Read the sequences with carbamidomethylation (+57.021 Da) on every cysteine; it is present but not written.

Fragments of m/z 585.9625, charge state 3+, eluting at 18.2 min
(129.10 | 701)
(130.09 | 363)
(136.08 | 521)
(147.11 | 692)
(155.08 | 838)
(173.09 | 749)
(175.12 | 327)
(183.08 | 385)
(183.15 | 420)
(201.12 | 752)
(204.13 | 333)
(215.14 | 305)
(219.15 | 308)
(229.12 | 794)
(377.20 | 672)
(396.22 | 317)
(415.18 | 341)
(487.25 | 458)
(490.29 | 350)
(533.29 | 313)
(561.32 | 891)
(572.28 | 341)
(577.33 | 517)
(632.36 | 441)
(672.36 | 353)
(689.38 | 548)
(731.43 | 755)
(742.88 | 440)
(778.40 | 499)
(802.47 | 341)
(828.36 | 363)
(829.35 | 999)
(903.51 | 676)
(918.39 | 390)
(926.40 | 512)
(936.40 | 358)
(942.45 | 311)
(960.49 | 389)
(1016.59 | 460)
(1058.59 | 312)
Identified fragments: 147.11 (y1), 377.20 (y3), 490.29 (y4), 561.32 (y5), 689.38 (y6), 802.47 (y7), 903.51 (y8), 1016.59 (y9), 577.33 (y10++), 742.88 (y13++), 778.40 (y14++), 129.10 (y1-H2O), 130.09 (y1-NH3), 672.36 (y6-NH3), 183.08 (b2-H2O), 936.40 (b9-H2O), 173.09 (a2), 215.14 (int(LT))
Top candidate: EAAN[+0.9840]SEHLTLQALTEK 95%
Formula: C74H122N20O29
Precursor mass error: -1.7 ppm
Share of listed intensity explained: 47%
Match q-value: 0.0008
Order taken from the database: E1-A2, N4-E6, T14-E15

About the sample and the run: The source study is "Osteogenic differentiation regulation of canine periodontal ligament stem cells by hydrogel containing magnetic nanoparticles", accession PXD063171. The sample analysed here came from Canis lupus lupus. Peptides were produced with trypsin as the protease. Spectra from Q Exactive.